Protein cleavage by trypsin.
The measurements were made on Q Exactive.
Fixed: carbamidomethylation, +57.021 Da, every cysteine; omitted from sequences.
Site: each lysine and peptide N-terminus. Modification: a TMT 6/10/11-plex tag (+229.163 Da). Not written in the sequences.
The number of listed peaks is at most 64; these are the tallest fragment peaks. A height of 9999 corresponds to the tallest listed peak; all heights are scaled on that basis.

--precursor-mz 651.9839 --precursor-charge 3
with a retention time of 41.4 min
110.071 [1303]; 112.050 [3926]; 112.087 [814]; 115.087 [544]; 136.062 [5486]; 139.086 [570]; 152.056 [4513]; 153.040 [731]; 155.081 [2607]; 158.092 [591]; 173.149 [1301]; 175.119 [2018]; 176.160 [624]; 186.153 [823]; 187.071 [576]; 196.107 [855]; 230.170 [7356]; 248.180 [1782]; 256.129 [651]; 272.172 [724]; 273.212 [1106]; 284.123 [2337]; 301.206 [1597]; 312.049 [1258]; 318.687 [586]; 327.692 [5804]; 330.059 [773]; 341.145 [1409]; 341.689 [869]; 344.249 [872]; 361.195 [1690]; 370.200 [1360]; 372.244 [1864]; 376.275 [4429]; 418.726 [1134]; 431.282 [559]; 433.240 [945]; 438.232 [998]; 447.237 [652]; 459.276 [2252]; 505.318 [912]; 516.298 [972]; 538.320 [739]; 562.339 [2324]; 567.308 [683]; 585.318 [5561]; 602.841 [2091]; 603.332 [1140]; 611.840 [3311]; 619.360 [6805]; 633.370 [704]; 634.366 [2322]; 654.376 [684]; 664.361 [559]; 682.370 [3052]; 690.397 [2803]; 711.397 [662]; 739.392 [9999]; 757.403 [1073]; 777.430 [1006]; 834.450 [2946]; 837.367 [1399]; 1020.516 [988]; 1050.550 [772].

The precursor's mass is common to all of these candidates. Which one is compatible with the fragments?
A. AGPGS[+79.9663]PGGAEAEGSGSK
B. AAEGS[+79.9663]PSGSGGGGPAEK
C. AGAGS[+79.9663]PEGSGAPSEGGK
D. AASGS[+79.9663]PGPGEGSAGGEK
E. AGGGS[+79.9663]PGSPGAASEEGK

It's D: AASGS[+79.9663]PGPGEGSAGGEK.

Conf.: secure
Ions assigned:
376.275 → y1
505.318 → y2
562.339 → y3
619.360 → y4
690.397 → y5
777.430 → y6
834.450 → y7
1020.516 → y9
301.206 → b1
372.244 → b2
459.276 → b3
516.298 → b4
837.367 → b7
585.318 → b5-H3PO4
682.370 → b6-H3PO4
739.392 → b7-H3PO4
273.212 → a1
344.249 → a2
431.282 → a3
155.081 → internal-PG
187.071 → internal-GE
284.123 → internal-PGE
341.145 → internal-GPGE
230.170 → intact tag